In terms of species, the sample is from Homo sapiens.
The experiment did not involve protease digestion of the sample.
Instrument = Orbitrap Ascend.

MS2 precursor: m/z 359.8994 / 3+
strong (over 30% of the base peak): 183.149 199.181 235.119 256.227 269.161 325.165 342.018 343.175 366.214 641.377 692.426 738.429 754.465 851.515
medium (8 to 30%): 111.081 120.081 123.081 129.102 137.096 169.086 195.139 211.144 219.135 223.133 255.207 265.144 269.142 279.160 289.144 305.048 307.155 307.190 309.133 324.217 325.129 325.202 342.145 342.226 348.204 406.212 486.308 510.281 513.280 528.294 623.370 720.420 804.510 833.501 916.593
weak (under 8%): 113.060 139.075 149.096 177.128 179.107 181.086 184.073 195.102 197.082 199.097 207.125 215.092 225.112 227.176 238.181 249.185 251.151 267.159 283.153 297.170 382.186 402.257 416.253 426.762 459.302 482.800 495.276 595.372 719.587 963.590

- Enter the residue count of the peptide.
  It contains 9 residues.

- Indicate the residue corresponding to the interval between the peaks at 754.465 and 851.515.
  The match is proline (P): gap 97.050, residue mass 97.053.

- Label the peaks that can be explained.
    120.081 Imm-F
  199.181 a2
  227.176 b2
  251.151 y2-H2O
  269.161 y2
  348.204 y3-H2O
  366.214 y3
  382.186 FPH internal
  482.800 y8++
  486.308 PIKF internal
  495.276 y4-H2O
  510.281 KFPH internal
  513.280 y4
  641.377 y5
  720.420 PIKFPH internal
  754.465 y6
  851.515 y7

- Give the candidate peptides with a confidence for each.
  ILPIKFPHL
How sure: near certain, 99%